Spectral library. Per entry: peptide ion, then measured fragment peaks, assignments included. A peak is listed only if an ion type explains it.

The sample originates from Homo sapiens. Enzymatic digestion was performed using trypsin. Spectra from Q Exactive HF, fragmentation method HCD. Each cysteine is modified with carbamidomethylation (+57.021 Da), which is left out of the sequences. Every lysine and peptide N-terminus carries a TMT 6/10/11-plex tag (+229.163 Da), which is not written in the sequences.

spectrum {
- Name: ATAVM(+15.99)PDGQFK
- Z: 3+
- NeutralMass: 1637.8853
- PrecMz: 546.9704
ProductMz|intensity (%)|annotation
473.292|100|b3
572.360|88|b4
230.170|74|tag ion
376.276|48|y1
523.344|38|y2
402.255|28|b2
708.424|18|y4
213.087|17|int PD
544.365|16|a4
445.297|13|a3
301.207|12|b1
655.397|11|b5-CH4SO
120.081|10|F immonium
719.396|9|b5
185.092|9|int PD-CO
823.451|9|y5
273.212|8|a1
455.282|8|b3-H2O
920.504|7|y6
270.108|7|int PDG
634.375|5|y3-NH3
691.396|4|y4-NH3
902.491|4|y6-H2O
398.167|4|int PDGQ
384.244|3|b2-H2O
651.403|3|y3
374.260|3|a2
}
Estimated confidence: very high

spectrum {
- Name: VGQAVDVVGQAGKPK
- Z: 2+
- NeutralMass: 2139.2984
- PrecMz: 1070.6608
ProductMz|intensity (%)|annotation
230.170|100|tag ion
799.451|56|b6
473.328|51|y2
514.318|26|b3
329.239|18|b1
1143.726|17|y7
301.244|15|a1
585.355|14|b4
898.518|12|b7
386.260|11|b2
684.423|10|b5
486.323|9|a3
1341.861|8|y9
997.588|8|b8
557.362|8|a4
958.646|7|y5
1242.789|6|y8
887.607|6|y4
1182.665|6|b10
376.276|6|y1
834.998|5|b13++ iso1
656.429|4|a5
415.287|3|int GK
1667.976|3|b13
834.498|3|b13++
1054.611|3|b9
}
Estimated confidence: very high

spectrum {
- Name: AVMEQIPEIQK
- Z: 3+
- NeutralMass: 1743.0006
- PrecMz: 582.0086
ProductMz|intensity (%)|annotation
660.359|100|b4
788.417|91|b5
230.170|82|tag ion
400.276|79|b2
376.276|75|y1
531.317|75|b3
227.103|66|int PE
504.334|58|y2
843.514|54|y5
617.419|51|y3
199.108|47|int PE-CO
301.207|46|b1
760.423|31|a5
632.364|24|a4
746.461|23|y4
487.308|19|y2-NH3
273.212|14|a1
372.281|13|a2
901.501|8|b6
728.451|7|y4-H2O
503.320|7|a3
340.187|7|int IPE
873.507|6|a6
240.098|6|int EQ-H2O
486.328|5|y2-H2O
422.261|5|y5++
244.157|3|y2-NH3++
258.108|3|int EQ
}
Estimated confidence: very high

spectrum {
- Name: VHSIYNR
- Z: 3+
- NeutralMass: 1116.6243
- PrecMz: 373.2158
ProductMz|intensity (%)|annotation
230.170|100|tag ion
110.072|99|H immonium
329.238|53|b1
175.119|37|y1
452.225|35|y3
301.244|34|a1
136.076|32|Y immonium
233.652|16|b2++
466.297|16|b2
272.135|14|y2-NH3
652.342|11|y5
158.092|11|y1-NH3
435.199|10|y3-NH3
565.309|9|y4
112.087|8|R-NH3 immonium
277.168|7|b3++
289.162|6|y2
278.114|5|int YN
438.302|5|a2
553.330|5|b3
268.163|5|b3-H2O++
535.318|4|b3-H2O
}
Estimated confidence: very high

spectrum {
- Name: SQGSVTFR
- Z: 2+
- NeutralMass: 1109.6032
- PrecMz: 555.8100
ProductMz|intensity (%)|annotation
175.119|100|y1
589.315|70|b4
230.170|69|tag ion
120.081|57|F immonium
158.092|25|y1-NH3
561.320|23|a4
502.282|22|b3
317.202|22|b1
794.414|16|y7
571.304|16|b4-H2O
289.207|11|a1
445.261|9|b2
112.087|8|R-NH3 immonium
546.803|7|precursor-H2O++
522.303|4|y4
}
Estimated confidence: high

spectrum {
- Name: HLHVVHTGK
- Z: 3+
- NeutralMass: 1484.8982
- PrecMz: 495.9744
ProductMz|intensity (%)|annotation
110.072|100|H immonium
480.313|45|b2
534.345|38|y3
367.229|36|b1
230.170|36|tag ion
309.190|33|b3++
433.297|27|y2
617.372|26|b3
671.404|12|y4
716.440|12|b4
376.276|11|y1
237.135|9|int HV
327.201|9|y4-H2O++
589.377|9|a3
209.140|7|int HV-CO
653.394|6|y4-H2O
452.318|6|a2
339.234|6|a1
770.472|5|y5
815.511|5|b5
688.446|5|a4
358.724|4|b4++
336.204|4|y4++
239.114|4|int HT
251.150|4|int LH
516.334|3|y3-H2O
223.155|2|int LH-CO
376.734|2|y5-H2O++
211.119|2|int HT-CO
221.104|2|int HT-H2O
}
Estimated confidence: very high